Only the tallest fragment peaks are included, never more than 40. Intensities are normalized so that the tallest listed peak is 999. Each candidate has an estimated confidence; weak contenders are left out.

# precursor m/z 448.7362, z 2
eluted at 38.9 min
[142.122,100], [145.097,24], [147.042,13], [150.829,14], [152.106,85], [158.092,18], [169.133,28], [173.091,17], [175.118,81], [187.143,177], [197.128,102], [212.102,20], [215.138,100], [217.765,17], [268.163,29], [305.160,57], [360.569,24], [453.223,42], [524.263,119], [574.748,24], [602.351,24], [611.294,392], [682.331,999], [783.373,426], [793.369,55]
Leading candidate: LTASAMFR - firm, 99%
Chemical formula: C39H65N11O11S
Mass error: -0.8 ppm
Explained intensity: 86%
Bonds covered: 6 of 7
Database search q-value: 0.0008
Peptide ends: one end was not made by the enzyme
Fragment ions: 175.12 [y1], 453.22 [y3], 524.26 [y4], 611.29 [y5], 682.33 [y6], 783.37 [y7], 215.14 [b2], 158.09 [y1-NH3], 305.16 [y2-NH3], 197.13 [b2-H2O], 268.16 [b3-H2O], 187.14 [a2], 145.10 [int TA-CO], 173.09 [int TA]

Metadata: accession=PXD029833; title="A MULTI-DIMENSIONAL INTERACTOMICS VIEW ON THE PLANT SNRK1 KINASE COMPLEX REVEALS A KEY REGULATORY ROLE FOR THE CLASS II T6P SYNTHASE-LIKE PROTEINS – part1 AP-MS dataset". Species sampled: Arabidopsis thaliana. The study maps the protein interaction landscape of the plant SnRK1 kinase complex in Arabidopsis. This part holds affinity purification–mass spectrometry runs of GSrhino-tagged SnRK1 subunits and interactors, expressed in cell cultures or seedlings, with some experiments using DSP cross-linking or digitonin. The protease here was trypsin.